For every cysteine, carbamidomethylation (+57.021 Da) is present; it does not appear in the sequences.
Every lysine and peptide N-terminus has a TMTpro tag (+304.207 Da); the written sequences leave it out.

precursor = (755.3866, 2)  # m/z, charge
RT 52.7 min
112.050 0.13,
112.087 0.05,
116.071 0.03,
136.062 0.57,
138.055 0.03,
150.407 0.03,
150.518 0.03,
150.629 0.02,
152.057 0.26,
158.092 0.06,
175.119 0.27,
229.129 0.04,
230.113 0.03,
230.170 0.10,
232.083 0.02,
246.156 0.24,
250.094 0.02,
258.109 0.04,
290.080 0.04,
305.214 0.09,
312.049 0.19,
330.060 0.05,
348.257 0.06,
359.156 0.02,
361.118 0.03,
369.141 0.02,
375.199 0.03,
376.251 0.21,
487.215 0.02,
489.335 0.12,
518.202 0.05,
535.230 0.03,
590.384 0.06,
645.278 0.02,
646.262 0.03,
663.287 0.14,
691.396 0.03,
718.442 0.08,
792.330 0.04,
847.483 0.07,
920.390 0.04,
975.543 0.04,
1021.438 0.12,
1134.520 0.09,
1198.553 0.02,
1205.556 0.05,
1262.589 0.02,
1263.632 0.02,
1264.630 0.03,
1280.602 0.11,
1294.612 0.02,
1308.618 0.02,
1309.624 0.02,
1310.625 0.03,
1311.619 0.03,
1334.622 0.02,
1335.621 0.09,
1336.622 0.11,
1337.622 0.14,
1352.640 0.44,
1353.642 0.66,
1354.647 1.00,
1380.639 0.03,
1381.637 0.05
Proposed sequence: AITQEQCEAR
Match probability: 99%
Close rivals: n/a
Formula: C55[13C]7H105N17[15N]2O22S | Calculated mass: 1508.7578 Da | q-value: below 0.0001 | From protein: Lysosomal alpha-glucosidase (GAA, P10253) | Residues: 97-106 | Protein's organism: Homo sapiens
Explained peaks:
112.09 R-NH3 immonium
158.09 y1-NH3
175.12 y1
229.13 y2-NH3
246.16 y2
305.21 intact tag
348.26 a1
359.16 int(TQE)
361.12 int(CEA)
375.20 y3
376.25 b1
487.22 int(TQEQ)
489.34 b2
518.20 y4-NH3
535.23 y4
590.38 b3
645.28 y5-H2O
646.26 y5-NH3
663.29 y5
718.44 b4
792.33 y6
847.48 b5
920.39 y7
975.54 b6
1021.44 y8
1134.52 y9

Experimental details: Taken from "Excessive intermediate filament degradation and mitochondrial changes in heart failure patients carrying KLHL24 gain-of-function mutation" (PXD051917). The sample originates from Homo sapiens. Protease for the digest: trypsin. The instrument was Orbitrap Exploris 480, and the fragmentation method was HCD.